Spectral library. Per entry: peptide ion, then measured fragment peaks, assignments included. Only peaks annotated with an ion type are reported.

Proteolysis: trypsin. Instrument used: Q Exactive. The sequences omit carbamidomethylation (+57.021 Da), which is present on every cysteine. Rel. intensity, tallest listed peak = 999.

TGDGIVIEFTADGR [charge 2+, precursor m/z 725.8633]
    120.081=322 Imm-F
    131.082=58 a2
    143.118=160 int GI-CO
    159.076=166 b2
    171.113=74 int GI
    175.119=135 y1
    215.139=156 int IE-CO
    230.077=70 int GDG
    232.140=809 y2
    243.134=58 int IE
    274.103=208 b3
    313.114=67 b4-H2O
    331.124=320 b4
    416.214=392 a5
    418.204=56 y4
    426.198=176 b5-H2O
    444.209=185 b5
    525.268=53 b6-H2O
    543.278=57 b6
    666.321=358 y6
    795.362=433 y7
    908.447=631 y8
    1007.516=999 y9
ID confidence: 99%